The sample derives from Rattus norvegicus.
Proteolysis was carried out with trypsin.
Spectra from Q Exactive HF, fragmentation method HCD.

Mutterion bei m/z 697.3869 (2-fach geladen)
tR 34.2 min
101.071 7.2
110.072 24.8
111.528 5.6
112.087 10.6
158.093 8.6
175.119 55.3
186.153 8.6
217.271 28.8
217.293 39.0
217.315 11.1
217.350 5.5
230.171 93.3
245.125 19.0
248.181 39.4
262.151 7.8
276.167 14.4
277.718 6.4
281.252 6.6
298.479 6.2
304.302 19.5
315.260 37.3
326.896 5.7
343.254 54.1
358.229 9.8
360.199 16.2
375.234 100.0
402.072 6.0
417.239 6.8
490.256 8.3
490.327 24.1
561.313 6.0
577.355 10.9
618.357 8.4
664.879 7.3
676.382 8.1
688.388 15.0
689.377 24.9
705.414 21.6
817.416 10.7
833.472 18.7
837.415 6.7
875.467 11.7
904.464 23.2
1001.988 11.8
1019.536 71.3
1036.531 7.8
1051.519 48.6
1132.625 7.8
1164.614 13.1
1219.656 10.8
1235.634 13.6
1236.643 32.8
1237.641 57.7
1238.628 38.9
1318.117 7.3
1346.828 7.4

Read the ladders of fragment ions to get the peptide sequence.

The precursor ion (m/z 697.3869, charge 2+) has a neutral mass of 1392.759 Da.

Reading the y ions from the C-terminus, with water plus a proton (19.018) as the start:
y1 175.119: +156.101 = R
y2 262.151: +87.032 = S
y3 375.234: +113.083 = L/I
y? 817.416: +442.182 = a gap, left open
y? 1051.519: +234.103 = a mass that would fit A + Y, or F + S, or H + P
From the last y ion to the whole peptide (MH+): 342.25 = L/I with the terminal +229.16

The b-ion series, read from the N-terminus, with a start of 1.007 (one proton):
b1 343.254: +342.247 = L/I with the terminal +229.16
b2 490.327: +147.073 = F
b3 577.355: +87.028 = S
b4 705.414: +128.059 = Q
b5 833.472: +128.058 = Q
b? 1019.536: +186.064 = a mass that would fit W, or A + D, or E + G
b? 1132.625: +113.089 = L/I
b? 1219.656: +87.031 = S
Interval from the last b ion to the full peptide (MH+ less H2O): 156.10 = R

Partial sequence: (tmt)-LFSQQ[gap 186.064]LSR. Read L as L or I.

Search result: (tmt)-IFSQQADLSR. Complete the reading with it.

186.064 = AD (calculated 186.064)
Calculated mass 1392.756 Da; observed 1392.759 Da.

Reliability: 99%
Fragment matches: {"101.071": "immonium Q", "112.087": "immonium R-NH3", "158.093": "y1-NH3+", "175.119": "y1+", "230.171": "cleaved tag", "245.125": "y2-NH3+", "262.151": "y2+", "315.260": "a1+", "343.254": "b1+", "375.234": "y3+", "490.327": "b2+", "577.355": "b3+", "688.388": "parent-H2O++", "705.414": "b4+", "817.416": "y7+", "833.472": "b5+", "1019.536": "b7+", "1051.519": "y9+", "1132.625": "b8+", "1219.656": "b9+"}